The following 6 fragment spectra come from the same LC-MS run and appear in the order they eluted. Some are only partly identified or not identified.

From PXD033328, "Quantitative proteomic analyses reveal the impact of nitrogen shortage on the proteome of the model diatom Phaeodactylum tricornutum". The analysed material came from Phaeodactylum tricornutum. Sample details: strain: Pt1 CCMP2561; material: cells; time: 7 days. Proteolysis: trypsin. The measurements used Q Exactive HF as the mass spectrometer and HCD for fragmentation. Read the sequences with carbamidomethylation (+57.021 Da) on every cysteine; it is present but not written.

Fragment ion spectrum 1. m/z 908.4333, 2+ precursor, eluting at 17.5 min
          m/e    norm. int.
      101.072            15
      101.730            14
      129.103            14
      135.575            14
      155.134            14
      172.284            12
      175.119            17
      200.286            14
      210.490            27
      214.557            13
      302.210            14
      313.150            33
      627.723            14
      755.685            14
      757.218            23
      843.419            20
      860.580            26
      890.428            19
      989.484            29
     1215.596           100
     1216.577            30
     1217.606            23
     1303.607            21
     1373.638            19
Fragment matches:
175.119 y1 +R
989.484 y9
1215.596 y11 +PE
1373.638 y13 +AS
843.419 y16++ +PSQ
313.150 b4
101.072 a2
Peptide: GAPSQASPEPVETTESAR as its M+2 isotope
Probability correct: 90%
Close rivals: nothing close
Calculated mass: 1812.8490 Da; Intensity explained: 43%

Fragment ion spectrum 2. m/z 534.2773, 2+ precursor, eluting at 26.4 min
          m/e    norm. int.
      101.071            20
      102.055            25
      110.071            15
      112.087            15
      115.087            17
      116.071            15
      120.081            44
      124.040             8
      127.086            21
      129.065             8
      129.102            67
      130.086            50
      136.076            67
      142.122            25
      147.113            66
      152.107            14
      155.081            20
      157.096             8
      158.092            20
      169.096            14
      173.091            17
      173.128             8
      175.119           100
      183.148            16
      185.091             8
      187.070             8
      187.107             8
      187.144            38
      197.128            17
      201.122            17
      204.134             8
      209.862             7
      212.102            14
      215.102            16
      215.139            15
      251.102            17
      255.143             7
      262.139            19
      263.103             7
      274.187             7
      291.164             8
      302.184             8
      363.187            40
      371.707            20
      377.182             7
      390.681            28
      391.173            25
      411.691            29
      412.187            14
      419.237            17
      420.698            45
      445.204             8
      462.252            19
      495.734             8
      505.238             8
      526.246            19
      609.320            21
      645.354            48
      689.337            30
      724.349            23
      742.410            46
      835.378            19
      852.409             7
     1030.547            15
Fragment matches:
147.113 y1 +K
262.139 y2 +D
363.187 y3 +T
462.252 y4 +V
609.320 y5 +F
724.349 y6 +D
852.409 y7 +Q
215.139 b2 +LT
129.102 y1-H2O
130.086 y1-NH3
835.378 y7-NH3
197.128 b2-H2O
187.144 a2
101.071 imm(Q)
120.081 imm(F)
Peptide: LTQDFVTDK as its M+1 isotope
Probability correct: 99%
Close rivals: nothing close
Calculated mass: 1065.5342 Da; Intensity explained: 33%

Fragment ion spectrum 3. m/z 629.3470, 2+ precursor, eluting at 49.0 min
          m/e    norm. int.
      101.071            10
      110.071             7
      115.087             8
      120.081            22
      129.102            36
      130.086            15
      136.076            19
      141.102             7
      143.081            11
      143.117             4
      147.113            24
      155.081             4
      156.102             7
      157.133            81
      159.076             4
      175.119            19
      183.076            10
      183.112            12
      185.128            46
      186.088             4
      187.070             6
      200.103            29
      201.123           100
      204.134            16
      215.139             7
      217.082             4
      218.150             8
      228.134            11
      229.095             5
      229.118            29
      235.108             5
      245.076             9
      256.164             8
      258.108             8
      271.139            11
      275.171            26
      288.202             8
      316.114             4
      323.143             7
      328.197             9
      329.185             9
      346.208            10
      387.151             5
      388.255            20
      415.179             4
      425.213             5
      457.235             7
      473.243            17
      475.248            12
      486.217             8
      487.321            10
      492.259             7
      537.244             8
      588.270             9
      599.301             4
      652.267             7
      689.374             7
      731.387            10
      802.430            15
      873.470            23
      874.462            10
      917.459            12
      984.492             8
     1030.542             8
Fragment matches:
147.113 y1 +K
204.134 y2 +G
275.171 y3 +A
388.255 y4 +L
487.321 y5 +V
731.387 y7 +DE
802.430 y8 +A
873.470 y9 +A
185.128 b2 +AI
256.164 b3 +A
129.102 y1-H2O
130.086 y1-NH3
984.492 y10-NH3
492.259 y10-H2O++
157.133 a2
258.108 int. AAD
271.139 int. AQA
316.114 int. ADE
387.151 int. AADE
415.179 int. ADEV
101.071 imm(Q)
Peptide: AIAQAADEVLAGK as its M+1 isotope
Probability correct: 99%
Close rivals: nothing close
Calculated mass: 1255.6772 Da; Intensity explained: 43%

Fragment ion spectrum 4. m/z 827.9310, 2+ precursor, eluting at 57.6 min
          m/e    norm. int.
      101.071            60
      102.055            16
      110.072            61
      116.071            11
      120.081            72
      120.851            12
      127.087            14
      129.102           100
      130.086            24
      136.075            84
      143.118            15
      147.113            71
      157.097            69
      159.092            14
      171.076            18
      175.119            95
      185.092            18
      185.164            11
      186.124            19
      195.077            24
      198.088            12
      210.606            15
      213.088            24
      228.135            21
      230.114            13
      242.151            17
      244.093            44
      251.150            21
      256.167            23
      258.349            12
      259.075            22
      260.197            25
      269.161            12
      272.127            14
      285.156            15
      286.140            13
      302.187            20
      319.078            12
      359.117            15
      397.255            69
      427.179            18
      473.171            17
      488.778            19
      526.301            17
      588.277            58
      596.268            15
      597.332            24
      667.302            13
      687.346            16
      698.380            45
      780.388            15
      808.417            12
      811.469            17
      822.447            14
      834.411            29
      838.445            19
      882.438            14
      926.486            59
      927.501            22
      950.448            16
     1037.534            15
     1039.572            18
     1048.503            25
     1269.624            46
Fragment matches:
147.113 y1 +K
260.197 y2 +L
397.255 y3 +H
526.301 y4 +E
597.332 y5 +A
698.380 y6 +T
811.469 y7 +L
926.486 y8 +D
1039.572 y9 +I
1269.624 y11 +DD
157.097 b2 +VG
256.167 b3 +V
130.086 y1-NH3
596.268 b6-H2O
129.102 a2
285.156 int. GVQ
359.117 int. QDD
101.071 imm(Q)
102.055 imm(E)
110.072 imm(H)
Peptide: VGVQDDIDLTAEHLK as its M+2 isotope
Probability correct: 99%
Close rivals: nothing close
Calculated mass: 1651.8417 Da; Intensity explained: 44%

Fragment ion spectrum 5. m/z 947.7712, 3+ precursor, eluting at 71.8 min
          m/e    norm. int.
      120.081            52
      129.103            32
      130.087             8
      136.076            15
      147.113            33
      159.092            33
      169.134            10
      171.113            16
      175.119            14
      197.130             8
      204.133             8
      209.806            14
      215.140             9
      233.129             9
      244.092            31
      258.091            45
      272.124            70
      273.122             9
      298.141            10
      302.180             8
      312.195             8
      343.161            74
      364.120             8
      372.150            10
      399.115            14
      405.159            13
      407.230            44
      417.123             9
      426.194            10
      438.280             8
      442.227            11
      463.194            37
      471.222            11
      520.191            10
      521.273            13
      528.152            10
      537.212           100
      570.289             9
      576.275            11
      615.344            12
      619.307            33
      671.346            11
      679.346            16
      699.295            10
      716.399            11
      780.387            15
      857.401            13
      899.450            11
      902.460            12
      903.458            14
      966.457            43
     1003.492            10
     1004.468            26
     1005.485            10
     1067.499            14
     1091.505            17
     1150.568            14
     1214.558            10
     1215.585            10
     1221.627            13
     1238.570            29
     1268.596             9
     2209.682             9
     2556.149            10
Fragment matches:
147.113 y1 +K
407.230 y3 +M(+15.99)L
521.273 y4 +N
679.346 y6 +SA
780.387 y7 +T
966.457 y9 +GE
1067.499 y10 +T
1214.558 y11 +F
857.401 y25+++
272.124 b3 +GDV
343.161 b4 +A
442.227 b5 +V
570.289 b7 +GA
129.103 y1-H2O
130.087 y1-NH3
615.344 y6-CH4SO
902.460 y9-CH4SO
1150.568 y11-CH4SO
1268.596 y12-NH3
244.092 int. N(+0.98)GA
372.150 int. GAQD
120.081 imm(F)
159.092 imm(W)
903.458 y9-CH4SO 13C
Peptide: GDVAVGAQDVWTQGN(+0.98)GAFTGETSANM(+15.99)LK
Probability correct: 75%
Close rivals: GDVAVGAQDVWTQ(+0.98)GNGAFTGETSANM(+15.99)LK - 5%; something else - 20%

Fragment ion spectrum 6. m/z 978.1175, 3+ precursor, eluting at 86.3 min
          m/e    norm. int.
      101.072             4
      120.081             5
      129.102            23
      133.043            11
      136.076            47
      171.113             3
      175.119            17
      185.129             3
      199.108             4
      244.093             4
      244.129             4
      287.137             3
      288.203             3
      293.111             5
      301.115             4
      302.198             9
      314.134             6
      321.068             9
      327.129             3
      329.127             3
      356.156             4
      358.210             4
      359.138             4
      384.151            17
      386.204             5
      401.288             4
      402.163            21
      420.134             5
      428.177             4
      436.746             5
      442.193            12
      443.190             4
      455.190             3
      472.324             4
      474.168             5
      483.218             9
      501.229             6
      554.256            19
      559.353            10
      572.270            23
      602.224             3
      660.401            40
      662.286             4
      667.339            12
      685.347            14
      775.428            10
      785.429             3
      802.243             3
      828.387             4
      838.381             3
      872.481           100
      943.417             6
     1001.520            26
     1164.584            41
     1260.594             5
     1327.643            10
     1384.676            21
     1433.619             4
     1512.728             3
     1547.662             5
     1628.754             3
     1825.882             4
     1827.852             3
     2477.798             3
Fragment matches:
175.119 y1 +R
288.203 y2 +L
401.288 y3 +L
472.324 y4 +A
559.353 y5 +S
660.401 y6 +T
775.428 y7 +D
872.481 y8 +P
436.746 y8++
1001.520 y9 +E
1164.584 y10 +Y
1327.643 y11 +Y
1384.676 y12 +G
1512.728 y13 +Q
1825.882 y16 +PTD
402.163 b5
501.229 b6 +V
572.270 b7 +A
685.347 b8 +I
384.151 b5-H2O
483.218 b6-H2O
554.256 b7-H2O
667.339 b8-H2O
171.113 int. AV
185.129 int. AI
199.108 int. PT
244.093 int. DQ
287.137 int. GTGA
293.111 int. YE
301.115 int. DQG
314.134 int. PTD
321.068 int. CC
359.138 int. CPT
420.134 int. VCC
442.193 int. PTDQ
101.072 imm(Q)
133.043 imm(C(cam))
136.076 imm(Y)
Peptide: DGTGAVAIVCCPTDQGYYEPDTSALLR as its M+3 isotope
Probability correct: 98%
Close rivals: nothing close
Calculated mass: 2928.3270 Da; Intensity explained: 81%